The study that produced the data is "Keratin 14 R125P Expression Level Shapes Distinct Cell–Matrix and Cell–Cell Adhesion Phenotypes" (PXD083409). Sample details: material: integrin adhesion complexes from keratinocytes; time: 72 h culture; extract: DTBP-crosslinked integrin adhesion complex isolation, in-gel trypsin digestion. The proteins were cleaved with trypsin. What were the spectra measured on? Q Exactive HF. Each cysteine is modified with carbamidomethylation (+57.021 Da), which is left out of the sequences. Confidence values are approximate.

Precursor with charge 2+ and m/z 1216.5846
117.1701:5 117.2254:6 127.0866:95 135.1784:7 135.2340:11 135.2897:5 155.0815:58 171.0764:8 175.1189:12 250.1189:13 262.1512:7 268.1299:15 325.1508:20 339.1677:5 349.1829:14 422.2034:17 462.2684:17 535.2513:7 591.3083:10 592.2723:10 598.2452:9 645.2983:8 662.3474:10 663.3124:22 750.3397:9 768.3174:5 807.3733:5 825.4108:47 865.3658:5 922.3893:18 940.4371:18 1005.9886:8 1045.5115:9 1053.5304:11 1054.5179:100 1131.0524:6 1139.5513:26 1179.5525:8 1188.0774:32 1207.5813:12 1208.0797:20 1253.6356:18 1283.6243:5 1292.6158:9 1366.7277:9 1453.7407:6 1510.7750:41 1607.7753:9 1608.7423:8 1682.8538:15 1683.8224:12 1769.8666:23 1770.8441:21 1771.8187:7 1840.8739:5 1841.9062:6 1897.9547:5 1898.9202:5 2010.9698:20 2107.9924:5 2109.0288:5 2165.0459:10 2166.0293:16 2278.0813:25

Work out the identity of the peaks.
y1 175.1189, y2 262.1512, y3 349.1829, y4 462.2684, y5 591.3083, y6 662.3474, y7 825.4108, y8 940.4371, y9 1053.5304, y11 1253.6356, y12 1366.7277, y13 1453.7407, y14 1510.7750, y16 1682.8538, y17 1769.8666, y18 1840.8739, y20 2010.9698, y20^2 1005.9886, y21 2107.9924, y21^2 1054.5179, y22 2165.0459, y23 2278.0813, y23^2 1139.5513, y24^2 1188.0774, b2 155.0815, b3 268.1299, b4 325.1508, b5 422.2034, b6 535.2513, b7 592.2723, b8 663.3124, b9 750.3397, b10 807.3733, b11 922.3893, b15 1292.6158, b18 1607.7753, b19 1770.8441, y21-H2O^2 1045.5115, y23-NH3^2 1131.0524, y24-NH3^2 1179.5525, b3-H2O 250.1189, b8-H2O 645.2983, a2 127.0866, parent-H2O^2 1207.5813, parent-NH3^2 1208.0797, internal-P[+15.9949]G 171.0764, internal-PP[+15.9949]GA 339.1677

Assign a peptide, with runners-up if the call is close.
GPP[+15.9949]GPP[+15.9949]GASGDGSLLSLDYAELSSR (very likely)

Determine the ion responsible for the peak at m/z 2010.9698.
The ion at m/z 2010.9698 is y20, corresponding to the last 20 residues (PGASGDGSLLSLDYAELSSR), charge 1+.

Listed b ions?
b2, b3, b4, b5, b6, b7, b8, b9, b10, b11, b15, b18 and b19.

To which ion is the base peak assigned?
That peak, m/z 1054.5179, is y21^2: the last 21 residues (PPGASGDGSLLSLDYAELSSR), charge 2+.

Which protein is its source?
Collagen alpha-1(XVII) chain (COL17A1, Q9UMD9), residues 1109 to 1133.